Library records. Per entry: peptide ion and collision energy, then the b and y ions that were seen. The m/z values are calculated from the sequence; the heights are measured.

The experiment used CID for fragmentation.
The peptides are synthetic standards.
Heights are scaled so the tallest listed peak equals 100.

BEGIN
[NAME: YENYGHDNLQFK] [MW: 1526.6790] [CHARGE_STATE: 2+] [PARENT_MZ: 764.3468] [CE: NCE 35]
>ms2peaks
• (293.113, 12.3) (b2)
• (294.181, 18.1) (y2)
• (407.156, 18.4) (b3)
• (422.240, 9.1) (y3)
• (440.167, 0.6) (b7 2+)
• (451.230, 2.7) (y7 2+)
• (479.741, 4.9) (y8 2+)
• (497.188, 0.9) (b8 2+)
• (535.324, 8.2) (y4)
• (553.731, 5.0) (b9 2+)
• (561.272, 8.3) (y9 2+)
• (570.219, 10.6) (b4)
• (618.294, 100.0) (y10 2+)
• (627.241, 5.8) (b5)
• (649.367, 37.2) (y5)
• (682.815, 19.1) (y11 2+)
• (764.300, 0.5) (b6)
• (764.394, 0.5) (y6)
• (879.327, 26.9) (b7)
• (901.453, 42.2) (y7)
• (958.474, 85.9) (y8)
• (993.370, 9.9) (b8)
• (1106.454, 18.4) (b9)
• (1121.537, 32.7) (y9)
• (1234.512, 32.4) (b10)
• (1235.580, 29.4) (y10)
• (1364.623, 4.5) (y11)
• (1381.581, 19.7) (b11)
END

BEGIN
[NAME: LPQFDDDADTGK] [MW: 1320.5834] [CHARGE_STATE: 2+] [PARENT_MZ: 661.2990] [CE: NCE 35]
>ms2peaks
• (204.134, 0.8) (y2)
• (211.144, 1.2) (b2)
• (305.182, 10.0) (y3)
• (339.203, 1.6) (b3)
• (418.667, 0.7) (y8 2+)
• (420.209, 2.6) (y4)
• (486.271, 1.5) (b4)
• (491.246, 8.6) (y5)
• (492.201, 1.6) (y9 2+)
• (556.231, 5.6) (y10 2+)
• (601.298, 2.8) (b5)
• (604.757, 100.0) (y11 2+)
• (606.273, 9.1) (y6)
• (716.325, 3.1) (b6)
• (721.300, 6.7) (y7)
• (831.352, 5.5) (b7)
• (836.327, 13.1) (y8)
• (902.389, 0.5) (b8)
• (983.395, 23.2) (y9)
• (1017.416, 10.8) (b9)
• (1111.454, 9.6) (y10)
• (1118.464, 0.4) (b10)
• (1175.485, 0.5) (b11)
• (1208.507, 1.1) (y11)
END

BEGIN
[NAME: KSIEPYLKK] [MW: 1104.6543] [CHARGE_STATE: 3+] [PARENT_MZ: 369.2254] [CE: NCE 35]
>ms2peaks
• (138.108, 0.1) (y2 2+)
• (147.113, 4.5) (y1)
• (165.113, 0.1) (b3 2+)
• (194.650, 2.6) (y3 2+)
• (216.134, 0.9) (b2)
• (229.634, 0.7) (b4 2+)
• (275.208, 4.5) (y2)
• (276.181, 0.7) (y4 2+)
• (278.160, 0.7) (b5 2+)
• (324.708, 100.0) (y5 2+)
• (329.218, 4.0) (b3)
• (359.692, 0.3) (b6 2+)
• (388.292, 26.7) (y3)
• (389.229, 6.8) (y6 2+)
• (416.234, 0.2) (b7 2+)
• (445.771, 8.2) (y7 2+)
• (458.261, 16.1) (b4)
• (480.282, 4.9) (b8 2+)
• (489.287, 56.7) (y8 2+)
• (551.355, 8.9) (y4)
• (555.314, 6.8) (b5)
• (648.408, 16.1) (y5)
• (718.377, 1.8) (b6)
• (777.451, 5.8) (y6)
• (831.461, 1.0) (b7)
• (890.535, 0.1) (y7)
END

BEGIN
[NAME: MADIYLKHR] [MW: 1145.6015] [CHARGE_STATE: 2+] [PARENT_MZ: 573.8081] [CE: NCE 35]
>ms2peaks
• (175.119, 23.5) (y1)
• (203.085, 4.3) (b2)
• (277.182, 7.8) (y4 2+)
• (312.178, 80.8) (y2)
• (318.112, 49.4) (b3)
• (358.714, 9.9) (y5 2+)
• (415.256, 64.8) (y6 2+)
• (418.223, 2.9) (b7 2+)
• (431.196, 12.5) (b4)
• (440.273, 43.9) (y3)
• (472.769, 59.6) (y7 2+)
• (486.752, 1.2) (b8 2+)
• (508.288, 36.7) (y8 2+)
• (553.357, 46.1) (y4)
• (594.259, 18.2) (b5)
• (707.343, 32.0) (b6)
• (716.420, 100.0) (y5)
• (829.504, 21.4) (y6)
• (835.438, 14.1) (b7)
• (944.531, 18.6) (y7)
• (972.497, 4.3) (b8)
• (1015.568, 6.1) (y8)
END

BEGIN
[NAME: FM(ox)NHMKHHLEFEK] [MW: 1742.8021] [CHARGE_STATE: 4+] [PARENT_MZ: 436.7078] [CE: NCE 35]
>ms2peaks
• (147.113, 4.7) (y1)
• (212.116, 0.2) (y3 2+)
• (268.141, 0.7) (y6 3+)
• (269.121, 0.5) (b6 3+)
• (273.610, 3.2) (b4 2+)
• (276.155, 1.8) (y2)
• (295.111, 4.5) (b2)
• (333.179, 9.0) (y5 2+)
• (339.130, 2.9) (b5 2+)
• (356.526, 0.8) (y8 3+)
• (360.494, 7.2) (b8 3+)
• (398.188, 26.0) (b9 3+)
• (400.206, 12.4) (y9 3+)
• (401.708, 21.5) (y6 2+)
• (403.178, 4.0) (b6 2+)
• (409.154, 5.3) (b3)
• (423.224, 11.3) (y3)
• (441.202, 1.4) (b10 3+)
• (445.892, 4.4) (y10 3+)
• (470.238, 11.2) (y7 2+)
• (471.707, 1.6) (b7 2+)
• (483.907, 54.9) (y11 3+)
• (490.225, 9.1) (b11 3+)
• (533.240, 100.0) (b12 3+)
• (534.285, 18.1) (y8 2+)
• (540.237, 16.6) (b8 2+)
• (546.213, 6.1) (b4)
• (552.266, 18.5) (y4)
• (596.779, 2.0) (b9 2+)
• (599.805, 8.8) (y9 2+)
• (661.300, 7.4) (b10 2+)
• (665.350, 6.3) (y5)
• (668.335, 2.5) (y10 2+)
• (677.253, 1.5) (b5)
• (734.834, 10.7) (b11 2+)
• (799.356, 0.1) (b12 2+)
• (802.409, 1.3) (y6)
• (805.348, 0.7) (b6)
• (939.468, 1.1) (y7)
• (942.407, 0.1) (b7)
END

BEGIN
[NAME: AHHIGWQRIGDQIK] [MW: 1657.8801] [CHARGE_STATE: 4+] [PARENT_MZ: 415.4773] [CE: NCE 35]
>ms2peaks
• (147.113, 5.9) (y1)
• (173.585, 1.8) (b3 2+)
• (194.631, 0.3) (y3 2+)
• (209.103, 11.0) (b2)
• (230.127, 2.7) (b4 2+)
• (252.145, 1.4) (y4 2+)
• (258.638, 13.9) (b5 2+)
• (260.197, 2.9) (y2)
• (277.168, 0.4) (y7 3+)
• (277.473, 0.4) (b7 3+)
• (280.656, 0.5) (y5 2+)
• (329.507, 9.4) (b8 3+)
• (346.162, 40.4) (b3)
• (351.677, 9.6) (b6 2+)
• (367.202, 2.9) (b9 3+)
• (381.880, 8.4) (y9 3+)
• (386.209, 2.5) (b10 3+)
• (388.255, 11.3) (y3)
• (415.248, 0.1) (y7 2+)
• (415.706, 0.1) (b7 2+)
• (424.551, 14.1) (b11 3+)
• (459.246, 4.7) (b4)
• (467.237, 11.2) (b12 3+)
• (479.277, 47.9) (y8 2+)
• (484.269, 27.3) (y12 3+)
• (493.757, 6.2) (b8 2+)
• (503.282, 5.4) (y4)
• (516.268, 8.6) (b5)
• (529.955, 35.0) (y13 3+)
• (550.299, 1.8) (b9 2+)
• (560.304, 5.3) (y5)
• (572.317, 36.9) (y9 2+)
• (578.810, 1.0) (b10 2+)
• (600.828, 100.0) (y10 2+)
• (636.323, 10.8) (b11 2+)
• (657.370, 10.9) (y11 2+)
• (673.388, 2.2) (y6)
• (700.353, 34.7) (b12 2+)
• (702.347, 2.1) (b6)
• (725.899, 2.9) (y12 2+)
• (794.429, 0.2) (y13 2+)
• (829.489, 0.5) (y7)
• (830.406, 0.3) (b7)
• (957.548, 0.1) (y8)
• (986.507, 0.1) (b8)
• (1271.639, 0.1) (b11)
END

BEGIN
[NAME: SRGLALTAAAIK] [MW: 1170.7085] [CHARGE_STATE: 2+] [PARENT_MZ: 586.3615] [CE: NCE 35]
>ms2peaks
• (244.140, 5.2) (b2)
• (260.197, 12.9) (y2)
• (299.687, 0.9) (b6 2+)
• (301.162, 0.4) (b3)
• (331.234, 8.5) (y3)
• (350.211, 1.6) (b7 2+)
• (379.742, 0.4) (y8 2+)
• (385.730, 12.9) (b8 2+)
• (402.271, 6.0) (y4)
• (414.246, 1.2) (b4)
• (421.248, 24.7) (b9 2+)
• (436.284, 0.2) (y9 2+)
• (456.767, 12.7) (b10 2+)
• (464.795, 1.3) (y10 2+)
• (473.308, 6.8) (y5)
• (485.283, 3.8) (b5)
• (513.309, 0.9) (b11 2+)
• (542.846, 1.7) (y11 2+)
• (574.356, 8.1) (y6)
• (598.367, 5.1) (b6)
• (687.440, 3.6) (y7)
• (699.415, 4.6) (b7)
• (758.477, 4.7) (y8)
• (770.452, 12.9) (b8)
• (841.489, 25.7) (b9)
• (871.561, 1.2) (y9)
• (912.526, 100.0) (b10)
• (928.583, 14.1) (y10)
• (1025.610, 65.5) (b11)
END

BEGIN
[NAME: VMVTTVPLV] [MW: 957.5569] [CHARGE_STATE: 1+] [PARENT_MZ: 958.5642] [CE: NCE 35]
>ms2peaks
• (328.223, 5.4) (y3)
• (330.185, 4.8) (b3)
• (427.292, 3.3) (y4)
• (431.232, 3.6) (b4)
• (528.339, 1.1) (y5)
• (532.280, 15.6) (b5)
• (629.387, 2.9) (y6)
• (631.348, 100.0) (b6)
• (728.401, 3.0) (b7)
• (728.455, 3.0) (y7)
• (841.485, 14.3) (b8)
• (859.496, 5.5) (y8)
END

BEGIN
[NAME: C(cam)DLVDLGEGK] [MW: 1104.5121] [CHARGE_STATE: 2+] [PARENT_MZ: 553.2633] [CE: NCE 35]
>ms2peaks
• (204.134, 10.0) (y2)
• (252.145, 0.3) (y5 2+)
• (276.065, 36.9) (b2)
• (333.177, 3.1) (y3)
• (359.193, 0.4) (y7 2+)
• (389.149, 72.9) (b3)
• (390.198, 38.5) (y4)
• (415.735, 1.8) (y8 2+)
• (473.248, 0.6) (y9 2+)
• (488.217, 26.4) (b4)
• (503.282, 34.3) (y5)
• (603.244, 15.9) (b5)
• (618.309, 100.0) (y6)
• (716.328, 9.4) (b6)
• (717.378, 84.0) (y7)
• (773.350, 2.1) (b7)
• (830.462, 54.9) (y8)
• (902.392, 9.8) (b8)
• (945.489, 4.1) (y9)
• (959.414, 2.3) (b9)
END

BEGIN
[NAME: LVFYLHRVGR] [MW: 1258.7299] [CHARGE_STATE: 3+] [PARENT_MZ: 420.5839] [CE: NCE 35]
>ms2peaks
• (166.108, 0.1) (y3 2+)
• (175.119, 0.2) (y1)
• (213.160, 5.8) (b2)
• (232.140, 0.6) (y2)
• (244.159, 0.4) (y4 2+)
• (312.688, 1.6) (y5 2+)
• (331.209, 0.3) (y3)
• (360.228, 0.5) (b3)
• (369.230, 1.6) (y6 2+)
• (387.221, 0.2) (b6 2+)
• (450.762, 5.2) (y7 2+)
• (465.271, 0.4) (b7 2+)
• (487.310, 0.1) (y4)
• (514.806, 0.1) (b8 2+)
• (524.296, 100.0) (y8 2+)
• (543.316, 0.1) (b9 2+)
• (573.830, 3.3) (y9 2+)
• (624.369, 0.1) (y5)
• (636.376, 0.2) (b5)
• (737.453, 0.1) (y6)
• (773.434, 0.1) (b6)
END

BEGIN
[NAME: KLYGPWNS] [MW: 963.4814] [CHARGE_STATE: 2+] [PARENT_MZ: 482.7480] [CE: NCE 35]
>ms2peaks
• (220.093, 14.9) (y2)
• (242.186, 26.4) (b2)
• (280.166, 0.5) (b5 2+)
• (373.205, 16.8) (b6 2+)
• (405.250, 77.6) (b3)
• (406.172, 20.3) (y3)
• (430.227, 100.0) (b7 2+)
• (462.271, 20.9) (b4)
• (503.225, 19.1) (y4)
• (559.324, 6.2) (b5)
• (560.246, 73.0) (y5)
• (723.310, 43.2) (y6)
• (745.403, 83.7) (b6)
• (836.394, 1.4) (y7)
• (859.446, 54.6) (b7)
END